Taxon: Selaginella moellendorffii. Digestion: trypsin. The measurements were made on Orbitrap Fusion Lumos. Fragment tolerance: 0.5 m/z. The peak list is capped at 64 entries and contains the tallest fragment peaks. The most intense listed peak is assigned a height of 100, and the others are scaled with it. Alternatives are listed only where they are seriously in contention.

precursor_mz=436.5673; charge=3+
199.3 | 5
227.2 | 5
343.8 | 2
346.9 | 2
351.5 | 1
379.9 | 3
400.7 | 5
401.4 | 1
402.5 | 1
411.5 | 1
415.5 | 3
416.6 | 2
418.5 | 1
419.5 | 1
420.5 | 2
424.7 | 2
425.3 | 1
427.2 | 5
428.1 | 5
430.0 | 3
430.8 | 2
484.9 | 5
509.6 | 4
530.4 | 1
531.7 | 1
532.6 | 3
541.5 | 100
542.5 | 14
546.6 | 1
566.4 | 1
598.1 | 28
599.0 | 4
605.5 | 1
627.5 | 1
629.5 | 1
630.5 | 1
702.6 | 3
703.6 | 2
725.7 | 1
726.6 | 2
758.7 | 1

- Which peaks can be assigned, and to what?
  346.9: y7^2
484.9: y9^2 +M(+15.99)E
541.5: y10^2 +L
598.1: y11^2 +L
227.2: b2 +IL
199.3: a2

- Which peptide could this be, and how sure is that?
  ILLM(+15.99)ESGGDTKK, probability 0.99

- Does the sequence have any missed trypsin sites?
  Yes, 1: after K11.

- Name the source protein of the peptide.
  Histidine decarboxylase (SELMODRAFT_402512, D8QQW6), residues 176 to 187 (other genes whose proteins hold it: 3).